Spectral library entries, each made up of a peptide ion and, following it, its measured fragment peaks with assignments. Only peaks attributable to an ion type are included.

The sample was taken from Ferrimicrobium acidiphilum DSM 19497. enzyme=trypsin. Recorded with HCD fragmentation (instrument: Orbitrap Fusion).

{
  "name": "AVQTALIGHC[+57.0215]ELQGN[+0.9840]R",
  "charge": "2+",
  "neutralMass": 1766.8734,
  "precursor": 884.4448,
  "x": [143.117,171.112,175.118,286.174,299.172,347.168,382.208,400.220,414.236,443.260,453.246,471.257,475.224,566.331,567.320,584.341,588.311,592.780,649.321,669.430,679.414,684.840,697.426,717.356,735.363,754.445,790.885,799.394,848.931,863.508,875.442,877.390,891.506,1014.443,1051.540,1054.442,1071.466,1180.582,1184.550,1293.665,1297.633,1368.670,1421.712,1469.716,1593.776,1597.780],
  "rel_int": [0.02,0.02,0.06,0.01,0.06,0.05,0.03,0.06,0.01,0.02,0.17,0.14,0.03,0.05,0.03,0.23,0.06,0.03,0.07,0.02,0.04,0.07,0.09,0.04,0.12,0.04,0.13,0.23,0.04,0.02,0.19,0.18,0.06,0.27,0.03,0.02,1.00,0.04,0.53,0.04,0.35,0.16,0.04,0.15,0.09,0.02],
  "label": ["a2","b2","y1","int(TAL)","b3","y3","b4-H2O","b4","int(QTAL)","a5","b5-H2O","b5","y4","b6-H2O","b6-NH3","b6","y5","y10²⁺","y11²⁺","a7","b7-H2O","y12²⁺","b7","y6","y13²⁺","b8","y14-NH3²⁺","y14²⁺","y15²⁺","a9","prec-H2O²⁺","y7","b9","y8","b10","y9-NH3","y9","b11","y10","b12","y11","y12","b13","y13","b15","y14"]
}
Estimated probability: 98%

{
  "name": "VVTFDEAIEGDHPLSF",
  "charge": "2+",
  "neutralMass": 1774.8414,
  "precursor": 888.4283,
  "x": [171.149,199.144,300.192,772.355,901.411,1014.489,1085.525,1214.570,1329.600,1476.673,1577.724],
  "rel_int": [0.81,0.62,0.33,0.44,0.58,0.69,0.91,0.42,0.93,0.66,1.00],
  "label": ["a2","b2","b3","y7","y8","y9","y10","y11","y12","y13","y14"]
}
Estimated probability: 99%

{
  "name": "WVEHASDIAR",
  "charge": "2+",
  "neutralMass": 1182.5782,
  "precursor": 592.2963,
  "x": [258.160,286.153,359.241,385.202,440.718,449.724,499.257,561.301,583.787,632.336,769.394,898.437],
  "rel_int": [0.65,0.17,0.30,0.82,0.55,0.47,0.30,0.42,0.63,0.68,0.42,1.00],
  "label": ["a2","b2","y3","y7²⁺","y8-H2O²⁺","y8²⁺","y9²⁺","y5","prec-NH3²⁺","y6","y7","y8"]
}
Estimated probability: 99%

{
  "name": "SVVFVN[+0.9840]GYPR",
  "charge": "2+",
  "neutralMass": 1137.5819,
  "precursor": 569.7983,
  "x": [120.081,136.076,159.113,187.108,219.150,247.144,286.177,492.256,607.283,706.357,853.422,952.492],
  "rel_int": [0.26,0.13,0.45,0.52,0.30,0.18,0.45,0.50,0.74,0.83,1.00,0.59],
  "label": ["immonium F","immonium Y","a2","b2","int(VF-CO)","int(VF)","b3","y4","y5","y6","y7","y8"]
}
Estimated probability: 99%